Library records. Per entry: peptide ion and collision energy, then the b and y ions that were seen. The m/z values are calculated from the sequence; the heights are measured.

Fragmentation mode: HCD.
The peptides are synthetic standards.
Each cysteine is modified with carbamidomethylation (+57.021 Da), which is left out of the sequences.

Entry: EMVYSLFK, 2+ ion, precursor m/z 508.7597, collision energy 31
MZ 147.113 INT 42 = y(1)
MZ 261.090 INT 23 = b(2)
MZ 294.181 INT 74 = y(2)
MZ 360.159 INT 4 = b(3)
MZ 378.718 INT 4 = y(6)(2+)
MZ 407.265 INT 21 = y(3)
MZ 444.238 INT 7 = y(7)(2+)
MZ 494.297 INT 86 = y(4)
MZ 657.361 INT 100 = y(5)
MZ 756.429 INT 49 = y(6)
MZ 887.470 INT 3 = y(7)

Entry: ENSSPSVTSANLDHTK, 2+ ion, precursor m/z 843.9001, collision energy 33
MZ 147.113 INT 8 = y(1)
MZ 244.093 INT 23 = b(2)
MZ 248.160 INT 7 = y(2)
MZ 331.125 INT 12 = b(3)
MZ 385.219 INT 26 = y(3)
MZ 418.157 INT 4 = b(4)
MZ 500.246 INT 10 = y(4)
MZ 543.283 INT 6 = y(10)(2+)
MZ 613.330 INT 10 = y(5)
MZ 635.325 INT 20 = y(12)(2+)
MZ 678.841 INT 5 = y(13)(2+)
MZ 727.373 INT 15 = y(6)
MZ 798.410 INT 13 = y(7)
MZ 885.442 INT 47 = y(8)
MZ 889.390 INT 4 = b(9)
MZ 986.490 INT 79 = y(9)
MZ 1085.559 INT 20 = y(10)
MZ 1172.591 INT 23 = y(11)
MZ 1269.643 INT 100 = y(12)
MZ 1356.675 INT 12 = y(13)
MZ 1443.707 INT 10 = y(14)

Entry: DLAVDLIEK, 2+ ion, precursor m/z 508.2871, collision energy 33
MZ 147.113 INT 13 = y(1)
MZ 229.118 INT 89 = b(2)
MZ 276.155 INT 31 = y(2)
MZ 300.155 INT 23 = b(3)
MZ 389.239 INT 22 = y(3)
MZ 399.224 INT 37 = b(4)
MZ 502.324 INT 19 = y(4)
MZ 617.350 INT 42 = y(5)
MZ 716.419 INT 42 = y(6)
MZ 787.456 INT 100 = y(7)

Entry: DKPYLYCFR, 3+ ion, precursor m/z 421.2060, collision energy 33
MZ 175.119 INT 76 = y(1)
MZ 244.129 INT 5 = b(2)
MZ 322.187 INT 39 = y(2)
MZ 390.700 INT 10 = b(6)(2+)
MZ 482.218 INT 100 = y(3)
MZ 504.245 INT 14 = b(4)
MZ 645.281 INT 89 = y(4)
MZ 758.365 INT 6 = y(5)